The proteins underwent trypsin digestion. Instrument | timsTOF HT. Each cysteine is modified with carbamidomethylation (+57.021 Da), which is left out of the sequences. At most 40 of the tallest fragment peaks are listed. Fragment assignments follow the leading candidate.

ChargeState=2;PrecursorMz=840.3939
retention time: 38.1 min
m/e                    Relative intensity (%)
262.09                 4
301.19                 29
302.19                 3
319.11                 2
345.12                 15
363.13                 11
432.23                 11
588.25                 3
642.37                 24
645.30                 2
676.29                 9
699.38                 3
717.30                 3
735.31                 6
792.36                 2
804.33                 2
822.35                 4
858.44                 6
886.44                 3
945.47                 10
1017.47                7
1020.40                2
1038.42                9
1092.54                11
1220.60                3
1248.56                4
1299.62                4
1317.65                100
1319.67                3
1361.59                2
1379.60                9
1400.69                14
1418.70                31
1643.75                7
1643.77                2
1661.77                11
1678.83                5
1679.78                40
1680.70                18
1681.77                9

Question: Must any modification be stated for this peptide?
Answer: No modifications to list.

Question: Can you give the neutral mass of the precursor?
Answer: The neutral mass is 1678.773 Da, from (m/z − 1.00728) × 2.

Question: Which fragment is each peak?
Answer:
y3	301.19
y4	432.23
y6	642.37
y8	858.44
y9	945.47
y10	1092.54
y11	1220.60
y12	1317.65
y13	1418.70
b2	262.09
b3	363.13
b5	588.25
b6	735.31
b7	822.35
b9	1038.42
b11	1248.56
b12	1379.60
y13-H2O	1400.69
b3-H2O	345.12
b6-H2O	717.30
b7-H2O	804.33
b9-H2O	1020.40
b12-H2O	1361.59
precursor	1679.78
internal-PQFSTD	676.29

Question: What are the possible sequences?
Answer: CTTPQFSTDPIMPGK
Certainty: confident, 99%
Lower-ranked matches: none found

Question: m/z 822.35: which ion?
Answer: mz=822.35; ion=b7; description=the first 7 residues (CTTPQFS), charge 1+